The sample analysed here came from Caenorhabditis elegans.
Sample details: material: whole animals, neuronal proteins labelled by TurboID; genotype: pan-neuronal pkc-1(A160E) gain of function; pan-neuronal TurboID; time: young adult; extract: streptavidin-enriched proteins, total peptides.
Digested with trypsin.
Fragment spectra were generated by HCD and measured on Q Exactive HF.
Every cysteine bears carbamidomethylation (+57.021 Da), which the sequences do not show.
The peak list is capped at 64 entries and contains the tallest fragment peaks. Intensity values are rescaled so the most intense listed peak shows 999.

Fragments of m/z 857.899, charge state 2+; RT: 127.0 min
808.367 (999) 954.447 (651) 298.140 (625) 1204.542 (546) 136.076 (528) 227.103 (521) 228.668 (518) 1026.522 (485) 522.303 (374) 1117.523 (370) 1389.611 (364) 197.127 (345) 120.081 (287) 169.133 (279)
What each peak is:
522.30: y4+
954.45: y7+
1117.52: y8+
1204.54: y9+
1389.61: y11+
808.37: y13++
197.13: b2+
169.13: a2+
227.10: PE internal
298.14: PEA internal
120.08: F immonium
136.08: Y immonium
Sequences that fit:
#1 VPEANSYWMDSFIR	99%
Mods: none
Elemental formula: C78H111N19O23S
Share of listed intensity explained: 85%
Cleavages seen: 7 of 13
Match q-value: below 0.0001
Residues the ladder does not order: A4-N5, W8-D10, S11-R14